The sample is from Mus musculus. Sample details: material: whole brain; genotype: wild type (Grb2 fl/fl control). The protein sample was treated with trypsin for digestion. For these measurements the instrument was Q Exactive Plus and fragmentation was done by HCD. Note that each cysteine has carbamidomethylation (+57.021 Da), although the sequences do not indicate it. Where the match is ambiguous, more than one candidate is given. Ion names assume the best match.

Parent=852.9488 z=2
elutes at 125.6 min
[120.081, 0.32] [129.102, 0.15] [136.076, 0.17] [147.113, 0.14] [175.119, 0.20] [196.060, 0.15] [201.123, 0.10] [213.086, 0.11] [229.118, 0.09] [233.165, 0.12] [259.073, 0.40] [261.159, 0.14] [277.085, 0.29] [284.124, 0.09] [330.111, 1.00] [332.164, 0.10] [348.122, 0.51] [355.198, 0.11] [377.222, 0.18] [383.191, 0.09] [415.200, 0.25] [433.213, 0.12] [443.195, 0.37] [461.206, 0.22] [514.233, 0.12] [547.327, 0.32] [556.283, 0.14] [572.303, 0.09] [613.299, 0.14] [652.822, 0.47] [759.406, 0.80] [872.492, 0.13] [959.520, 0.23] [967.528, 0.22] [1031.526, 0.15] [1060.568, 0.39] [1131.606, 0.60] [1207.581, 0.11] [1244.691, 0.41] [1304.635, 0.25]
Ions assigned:
147.113 → y1 +K
377.222 → y3 +MV
547.327 → y5 +GI
759.406 → y7 +PD
872.492 → y8 +L
959.520 → y9 +S
1060.568 → y10 +T
1131.606 → y11 +A
1244.691 → y12 +L
277.085 → b2 +EM(ox)
348.122 → b3 +A
461.206 → b4 +L
129.102 → y1-H2O
213.086 → b2-CH4SO
259.073 → b2-H2O
284.124 → b3-CH4SO
330.111 → b3-H2O
443.195 → b4-H2O
556.283 → b5-H2O
433.213 → a4
201.123 → int SL
332.164 → int M(ox)AL
383.191 → int LPDG
514.233 → int PDGIM
613.299 → int PDGIMV
Top candidate: EM(ox)ALLATSLPDGIMVK
P(correct): 0.99
Mods: oxidation on M2
Chemical formula: C74H129N17O24S2
Calculated mass: 1703.8838 Da
Intensity explained: 72%
Cleavages seen: 11 of 15
Taxon: Mus musculus